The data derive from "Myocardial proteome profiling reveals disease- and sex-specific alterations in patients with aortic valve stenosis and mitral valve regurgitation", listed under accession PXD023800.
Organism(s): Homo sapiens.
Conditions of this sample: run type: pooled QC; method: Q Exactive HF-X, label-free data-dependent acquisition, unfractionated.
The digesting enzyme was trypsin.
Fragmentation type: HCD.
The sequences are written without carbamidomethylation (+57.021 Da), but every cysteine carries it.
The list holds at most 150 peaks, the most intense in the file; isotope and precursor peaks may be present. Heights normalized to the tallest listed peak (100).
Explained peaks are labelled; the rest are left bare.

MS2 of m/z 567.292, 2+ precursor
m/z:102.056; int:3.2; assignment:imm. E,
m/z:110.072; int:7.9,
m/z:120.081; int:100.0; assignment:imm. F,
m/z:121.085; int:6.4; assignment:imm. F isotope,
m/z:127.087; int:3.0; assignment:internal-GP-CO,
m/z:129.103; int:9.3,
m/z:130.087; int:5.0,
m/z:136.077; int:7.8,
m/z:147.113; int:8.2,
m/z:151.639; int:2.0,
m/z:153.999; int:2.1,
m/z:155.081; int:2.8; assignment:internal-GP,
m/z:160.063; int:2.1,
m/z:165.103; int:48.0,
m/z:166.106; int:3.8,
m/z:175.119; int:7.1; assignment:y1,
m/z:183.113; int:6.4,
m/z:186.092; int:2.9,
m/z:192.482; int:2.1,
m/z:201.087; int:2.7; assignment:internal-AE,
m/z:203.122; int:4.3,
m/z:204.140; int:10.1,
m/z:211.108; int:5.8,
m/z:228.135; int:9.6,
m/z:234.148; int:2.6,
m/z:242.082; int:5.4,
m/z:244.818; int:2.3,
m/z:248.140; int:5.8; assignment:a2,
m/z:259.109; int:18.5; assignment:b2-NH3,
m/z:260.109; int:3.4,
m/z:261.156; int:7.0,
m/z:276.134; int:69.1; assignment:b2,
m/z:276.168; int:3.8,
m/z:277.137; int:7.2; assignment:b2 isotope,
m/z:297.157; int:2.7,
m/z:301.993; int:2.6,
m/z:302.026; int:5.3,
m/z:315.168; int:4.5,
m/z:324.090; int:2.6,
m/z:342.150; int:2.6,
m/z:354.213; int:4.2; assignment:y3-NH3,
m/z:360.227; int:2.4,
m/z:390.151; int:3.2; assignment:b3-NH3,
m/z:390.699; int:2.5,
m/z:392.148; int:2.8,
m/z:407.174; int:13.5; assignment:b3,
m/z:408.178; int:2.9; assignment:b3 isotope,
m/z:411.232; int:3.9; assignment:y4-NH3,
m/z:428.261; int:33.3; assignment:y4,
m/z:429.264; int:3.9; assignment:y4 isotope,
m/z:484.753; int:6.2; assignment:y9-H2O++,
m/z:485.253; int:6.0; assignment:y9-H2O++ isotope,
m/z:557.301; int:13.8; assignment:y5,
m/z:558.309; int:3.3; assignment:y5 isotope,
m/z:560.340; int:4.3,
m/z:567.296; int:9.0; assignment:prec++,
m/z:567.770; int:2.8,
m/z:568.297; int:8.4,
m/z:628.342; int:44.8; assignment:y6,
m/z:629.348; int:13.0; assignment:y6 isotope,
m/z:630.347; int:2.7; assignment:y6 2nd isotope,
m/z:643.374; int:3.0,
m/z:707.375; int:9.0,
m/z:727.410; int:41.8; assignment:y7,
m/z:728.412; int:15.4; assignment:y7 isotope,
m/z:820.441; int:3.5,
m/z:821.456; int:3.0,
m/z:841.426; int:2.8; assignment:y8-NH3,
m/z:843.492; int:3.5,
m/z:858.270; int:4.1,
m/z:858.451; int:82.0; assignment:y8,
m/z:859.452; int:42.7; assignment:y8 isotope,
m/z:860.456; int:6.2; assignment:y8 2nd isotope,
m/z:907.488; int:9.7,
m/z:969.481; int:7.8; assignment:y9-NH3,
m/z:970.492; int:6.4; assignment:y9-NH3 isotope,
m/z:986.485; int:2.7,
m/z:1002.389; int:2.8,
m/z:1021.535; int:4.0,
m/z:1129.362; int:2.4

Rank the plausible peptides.
  FQMVAEGPVR	0.99
Probable second peptide in the scan: LNSLM(+15.99)SLVNK [z=2] - 147.113 = y1; 228.135 = b2; 261.156 = y2; 315.168 = b3; 360.227 = y3; 560.340 = y5; 707.375 = y6; 907.488 = y8; 1021.535 = y9